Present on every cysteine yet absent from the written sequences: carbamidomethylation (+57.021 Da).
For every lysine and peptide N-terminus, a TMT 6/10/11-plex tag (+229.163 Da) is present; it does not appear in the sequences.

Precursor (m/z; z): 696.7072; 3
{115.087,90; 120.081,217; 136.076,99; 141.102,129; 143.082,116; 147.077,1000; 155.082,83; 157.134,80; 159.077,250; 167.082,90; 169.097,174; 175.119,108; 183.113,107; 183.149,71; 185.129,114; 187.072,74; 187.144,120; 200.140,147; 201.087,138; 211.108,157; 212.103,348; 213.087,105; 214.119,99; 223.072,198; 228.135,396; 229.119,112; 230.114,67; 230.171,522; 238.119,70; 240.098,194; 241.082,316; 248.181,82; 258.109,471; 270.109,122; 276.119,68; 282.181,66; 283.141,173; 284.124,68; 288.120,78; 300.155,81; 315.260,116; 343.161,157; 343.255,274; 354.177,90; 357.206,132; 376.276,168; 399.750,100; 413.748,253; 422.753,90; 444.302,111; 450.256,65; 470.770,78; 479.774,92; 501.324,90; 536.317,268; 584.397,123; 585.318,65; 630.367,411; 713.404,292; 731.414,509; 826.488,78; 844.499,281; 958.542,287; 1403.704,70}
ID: ITGETLNLDALAAAASAEQ (confident)
PTMs: only the fixed ones
Elemental formula: C86[13C]4H151N22[15N]O33
Mass error: +2.3 ppm
Matched intensity: 49%
Measured neutral mass: 2087.100 Da
Residues whose order the peaks leave open: L8-A17
Assignments:
147.077  y1
276.119  y2
343.255  b1
444.302  b2
501.324  b3
630.367  b4
731.414  b5
844.499  b6
958.542  b7
258.109  y2-18
713.404  b5-18
826.488  b6-18
315.260  a1
212.103  internal AAS-18
214.119  internal AAA
230.114  internal AAS
270.109  internal TGE-18
288.120  internal TGE
300.155  internal LDA
343.161  internal NLD
230.171  tag ion

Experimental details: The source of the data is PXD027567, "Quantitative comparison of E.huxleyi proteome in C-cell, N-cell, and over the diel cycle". Species sampled: Emiliania huxleyi. The sample was digested using trypsin. The measurements used Q Exactive HF as the mass spectrometer and HCD for fragmentation.